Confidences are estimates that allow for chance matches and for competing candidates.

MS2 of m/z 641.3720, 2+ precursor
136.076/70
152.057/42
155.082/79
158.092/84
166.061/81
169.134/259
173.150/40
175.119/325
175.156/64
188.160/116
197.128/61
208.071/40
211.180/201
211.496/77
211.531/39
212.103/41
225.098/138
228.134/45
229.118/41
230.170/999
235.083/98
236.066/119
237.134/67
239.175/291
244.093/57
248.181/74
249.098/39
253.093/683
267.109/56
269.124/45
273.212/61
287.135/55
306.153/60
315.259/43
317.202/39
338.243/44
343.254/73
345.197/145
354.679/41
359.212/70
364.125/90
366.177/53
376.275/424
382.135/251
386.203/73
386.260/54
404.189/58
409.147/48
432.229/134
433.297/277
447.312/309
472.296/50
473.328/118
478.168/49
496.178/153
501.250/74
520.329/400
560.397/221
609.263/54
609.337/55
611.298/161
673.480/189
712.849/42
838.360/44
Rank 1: DHENIIIAK(tmt) [0.99]
PTMs: a TMT 6/10/11-plex tag on K9; Formula: C54[13C]4H97N14[15N]O17; Mass error: +0.2 ppm; Share of listed intensity explained: 44%; Cleavages seen: 7 of 8; From protein: Protein disulfide-isomerase (P4hb, P09103); Location: 418-426; Organism: Mus musculus
What each peak is: y1 at 376.275, y2 at 447.312, y3 at 560.397, y4 at 673.480, b2 at 253.093, b3 at 382.135, b4 at 496.178, b5 at 609.263, b2-H2O at 235.083, b3-H2O at 364.125, b4-H2O at 478.168, a2 at 225.098, intact tag at 230.170

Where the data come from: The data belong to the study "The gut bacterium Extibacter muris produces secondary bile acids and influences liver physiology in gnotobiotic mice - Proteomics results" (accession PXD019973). organism=Mus musculus. Experimental condition: material: liver. The protease here was trypsin. What were the spectra measured on? Q Exactive HF.